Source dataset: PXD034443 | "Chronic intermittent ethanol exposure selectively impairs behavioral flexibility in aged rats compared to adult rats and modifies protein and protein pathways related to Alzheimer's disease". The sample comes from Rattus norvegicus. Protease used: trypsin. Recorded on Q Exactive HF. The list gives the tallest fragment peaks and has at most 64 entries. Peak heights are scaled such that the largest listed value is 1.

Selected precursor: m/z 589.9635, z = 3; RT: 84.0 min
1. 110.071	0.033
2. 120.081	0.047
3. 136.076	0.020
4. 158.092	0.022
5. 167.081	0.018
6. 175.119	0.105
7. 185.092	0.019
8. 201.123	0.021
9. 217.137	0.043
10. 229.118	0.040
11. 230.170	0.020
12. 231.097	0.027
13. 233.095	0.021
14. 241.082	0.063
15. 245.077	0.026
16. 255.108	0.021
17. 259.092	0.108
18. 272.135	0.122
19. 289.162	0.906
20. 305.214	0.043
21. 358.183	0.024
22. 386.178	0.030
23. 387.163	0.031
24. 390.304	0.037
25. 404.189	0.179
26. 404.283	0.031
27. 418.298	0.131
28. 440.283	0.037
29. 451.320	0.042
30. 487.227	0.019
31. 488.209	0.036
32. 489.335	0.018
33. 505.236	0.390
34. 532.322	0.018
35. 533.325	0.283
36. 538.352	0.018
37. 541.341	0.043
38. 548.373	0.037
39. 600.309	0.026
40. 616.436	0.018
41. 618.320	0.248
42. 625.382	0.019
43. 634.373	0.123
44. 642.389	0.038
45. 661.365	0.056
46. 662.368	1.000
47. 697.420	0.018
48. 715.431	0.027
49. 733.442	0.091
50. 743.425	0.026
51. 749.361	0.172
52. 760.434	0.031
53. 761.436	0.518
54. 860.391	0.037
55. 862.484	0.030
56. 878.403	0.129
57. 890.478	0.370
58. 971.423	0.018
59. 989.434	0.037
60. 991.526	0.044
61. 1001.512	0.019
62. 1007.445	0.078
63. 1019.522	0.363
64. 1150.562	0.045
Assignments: 662.368 b3 | 289.162 y2 | 761.436 b4 | 505.236 y4 | 890.478 b5 | 1019.522 b6 | 533.325 b2 | 618.320 y5 | 404.189 y3 | 749.361 y6 | 418.298 b1 | 878.403 y7 | 634.373 a3 | 272.135 y2-NH3 | 259.092 int. EE | 175.119 y1 | 733.442 a4 | 1007.445 y8 | 241.082 int. EE-H2O | 1150.562 b7 | 991.526 a6 | 305.214 tag ion | 229.118 int. EV | 989.434 y8-H2O | 390.304 a1 | 860.391 y7-H2O | 488.209 y4-NH3 | 387.163 y3-NH3 | 862.484 a5 | 386.178 y3-H2O | 231.097 int. EE-CO | 245.077 int. DE | 600.309 y5-H2O | 743.425 b4-H2O | 158.092 y1-NH3 | 201.123 int. EV-CO | 1001.512 b6-H2O | 487.227 y4-H2O
Sequence: (tmtpro)-IDEVEEMLTN(deam)NR - 0.99
Modifications: a TMTpro tag on the N-terminus and deamidation on N10
Molecular formula: C67[13C]7H123N17[15N]2O28S
Calculated mass: 1766.8681 Da
Error: +0.3 ppm
Intensity explained: 89%
Bonds covered: 11 of 11
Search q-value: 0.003
Source protein: NADH dehydrogenase [ubiquinone] iron-sulfur protein 2, mitochondrial (Ndufs2, Q641Y2)
Location: 255-266
Organism: Rattus norvegicus
Residues whose order the peaks leave open: none